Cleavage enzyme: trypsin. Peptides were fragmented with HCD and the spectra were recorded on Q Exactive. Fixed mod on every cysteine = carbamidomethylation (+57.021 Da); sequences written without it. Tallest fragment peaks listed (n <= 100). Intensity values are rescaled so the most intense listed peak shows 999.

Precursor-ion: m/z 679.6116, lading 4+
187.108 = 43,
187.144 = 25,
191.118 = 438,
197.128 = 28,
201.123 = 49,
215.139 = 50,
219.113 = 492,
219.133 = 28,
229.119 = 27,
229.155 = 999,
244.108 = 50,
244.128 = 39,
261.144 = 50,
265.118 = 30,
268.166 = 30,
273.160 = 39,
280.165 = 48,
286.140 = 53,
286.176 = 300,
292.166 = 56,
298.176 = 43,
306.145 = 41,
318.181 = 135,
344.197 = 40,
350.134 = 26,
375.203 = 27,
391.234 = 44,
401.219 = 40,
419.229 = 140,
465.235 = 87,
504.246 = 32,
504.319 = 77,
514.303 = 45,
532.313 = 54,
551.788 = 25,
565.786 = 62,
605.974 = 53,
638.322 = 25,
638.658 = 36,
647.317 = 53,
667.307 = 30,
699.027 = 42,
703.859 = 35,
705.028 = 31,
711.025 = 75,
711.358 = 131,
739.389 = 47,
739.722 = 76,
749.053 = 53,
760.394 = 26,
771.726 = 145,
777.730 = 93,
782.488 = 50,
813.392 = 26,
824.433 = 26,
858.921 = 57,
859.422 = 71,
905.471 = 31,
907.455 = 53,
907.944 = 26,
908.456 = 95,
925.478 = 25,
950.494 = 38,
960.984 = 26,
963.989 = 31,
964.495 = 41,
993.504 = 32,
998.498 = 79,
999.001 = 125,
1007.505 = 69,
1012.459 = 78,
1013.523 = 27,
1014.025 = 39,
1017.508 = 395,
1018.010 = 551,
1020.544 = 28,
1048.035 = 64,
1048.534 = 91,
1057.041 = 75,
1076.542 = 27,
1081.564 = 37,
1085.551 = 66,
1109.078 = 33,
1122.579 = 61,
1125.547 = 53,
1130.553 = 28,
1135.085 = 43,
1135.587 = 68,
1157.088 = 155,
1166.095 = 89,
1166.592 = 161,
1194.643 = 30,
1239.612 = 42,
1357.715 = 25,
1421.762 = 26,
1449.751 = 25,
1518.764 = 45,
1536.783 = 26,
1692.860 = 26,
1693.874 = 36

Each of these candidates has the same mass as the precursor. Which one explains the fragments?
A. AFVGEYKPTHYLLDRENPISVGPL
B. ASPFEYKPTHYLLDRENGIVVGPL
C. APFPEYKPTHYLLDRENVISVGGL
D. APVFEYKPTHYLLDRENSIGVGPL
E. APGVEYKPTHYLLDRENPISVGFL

The answer is A, AFVGEYKPTHYLLDRENPISVGPL. Compare the matched b and y ions: 18 for A, 4 for B, 0 for C, 5 for D and 0 for E.

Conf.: 99%
Identified fragments:
y2: 229.155
b17^2+ isotope: 1018.010
b2: 219.113
a2: 191.118
b17^2+: 1017.508
y3: 286.176
b20^2+ isotope: 1166.592
b20-H2O^2+: 1157.088
b3: 318.181
b18^3+ isotope: 711.358
b20^3+: 777.730
b20^2+: 1166.095
b18^3+: 711.025
b10^2+: 565.786
b19^2+: 1122.579
YK internal: 292.166
b11^2+: 647.317
VGE internal: 286.140
IS internal: 201.123
PIS-H2O internal: 280.165
PIS internal: 298.176
SV internal: 187.108
SVG internal: 244.128
b12^2+: 703.859
b5: 504.246
b9: 993.504
y3-H2O: 268.166
b6: 667.307
b10: 1130.553
b4: 375.203
LD internal: 229.119
GEY internal: 350.134
b13^2+: 760.394